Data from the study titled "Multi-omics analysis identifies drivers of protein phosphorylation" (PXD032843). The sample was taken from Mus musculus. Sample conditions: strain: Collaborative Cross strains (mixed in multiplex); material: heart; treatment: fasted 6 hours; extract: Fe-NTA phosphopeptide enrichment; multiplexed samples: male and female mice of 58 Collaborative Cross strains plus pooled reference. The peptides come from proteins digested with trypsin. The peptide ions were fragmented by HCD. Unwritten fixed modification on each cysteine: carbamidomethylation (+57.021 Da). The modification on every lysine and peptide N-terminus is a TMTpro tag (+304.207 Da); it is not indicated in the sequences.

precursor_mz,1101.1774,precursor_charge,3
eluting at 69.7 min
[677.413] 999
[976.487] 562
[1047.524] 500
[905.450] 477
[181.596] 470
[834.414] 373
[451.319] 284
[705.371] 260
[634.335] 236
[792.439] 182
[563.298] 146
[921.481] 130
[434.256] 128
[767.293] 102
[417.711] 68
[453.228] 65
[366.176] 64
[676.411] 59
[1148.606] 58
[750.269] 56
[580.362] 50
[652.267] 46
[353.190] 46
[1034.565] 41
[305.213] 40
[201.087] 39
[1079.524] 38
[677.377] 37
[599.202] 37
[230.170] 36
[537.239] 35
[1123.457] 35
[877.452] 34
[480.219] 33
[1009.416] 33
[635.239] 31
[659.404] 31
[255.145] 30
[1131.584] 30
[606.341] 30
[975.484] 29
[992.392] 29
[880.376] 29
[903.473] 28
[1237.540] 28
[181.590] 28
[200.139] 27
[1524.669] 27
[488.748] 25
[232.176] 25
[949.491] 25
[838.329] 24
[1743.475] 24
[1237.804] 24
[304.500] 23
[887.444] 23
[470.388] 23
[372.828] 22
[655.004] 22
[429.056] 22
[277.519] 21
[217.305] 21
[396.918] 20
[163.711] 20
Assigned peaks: internal EA at 201.087; whole tag at 305.213; b1+ at 434.256; y1+ at 451.319; b2+ at 563.298; y2+ at 580.362; a3+ at 606.341; b3+ at 634.335; y3-H2O+ at 659.404; a4+ at 677.377; y3+ at 677.413; b4+ at 705.371; y4+ at 792.439; b5+ at 834.414; a6+ at 877.452; b6-H2O+ at 887.444; y5-H2O+ at 903.473; b6+ at 905.450; y5+ at 921.481; b7+ at 976.487; y6+ at 1034.565; b8+ at 1047.524; y7-NH3+ at 1131.584; y7+ at 1148.606
Proposed peptide: EEAAEAAAPAS(+79.97)QNGDDLENLEDPEK, 99%
Modified residues: phosphorylation on S11
Precursor mass error: -1.9 ppm
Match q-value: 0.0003
Stretches of unproven order: P9-E18